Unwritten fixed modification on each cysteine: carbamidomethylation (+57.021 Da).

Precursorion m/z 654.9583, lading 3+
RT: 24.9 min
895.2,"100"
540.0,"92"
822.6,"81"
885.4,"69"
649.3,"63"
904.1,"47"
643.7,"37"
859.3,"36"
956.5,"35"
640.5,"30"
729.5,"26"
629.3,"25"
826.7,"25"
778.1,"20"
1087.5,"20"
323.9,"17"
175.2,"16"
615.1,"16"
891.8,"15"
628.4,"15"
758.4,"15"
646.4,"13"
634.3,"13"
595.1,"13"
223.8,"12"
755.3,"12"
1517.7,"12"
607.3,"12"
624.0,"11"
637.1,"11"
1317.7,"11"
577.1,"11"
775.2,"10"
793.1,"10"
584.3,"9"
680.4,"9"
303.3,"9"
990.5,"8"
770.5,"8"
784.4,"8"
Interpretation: YRGETYDAMTEAERDR
Reliability: high
Alternative assignments: none close
Chemical formula: C80H123N25O31S; Precursor error: -0.3 ppm; Explained intensity: 65%; Bonds covered: 11 of 15; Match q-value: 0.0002; Precursor neutral mass: 1961.853 Da
Peak assignments: [(175.2, "y1"), (223.8, "y3(2+)"), (323.9, "y5(2+)"), (540.0, "y9(2+)"), (595.1, "b10(2+)"), (607.3, "b5"), (628.4, "y5-H2O"), (629.3, "y5-NH3"), (646.4, "y5"), (649.3, "p-H2O(3+)"), (729.5, "y12(2+)"), (758.4, "y6-NH3"), (770.5, "b6"), (822.6, "y14(2+)"), (885.4, "b7"), (895.2, "b15(2+)"), (956.5, "b8"), (1087.5, "b9"), (1317.7, "b11"), (1517.7, "b13")]

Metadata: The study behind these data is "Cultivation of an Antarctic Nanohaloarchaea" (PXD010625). Enzymatic digestion was performed using trypsin. Acquired on Orbitrap Fusion Lumos. Fragment m/z values are accurate only to about 0.5.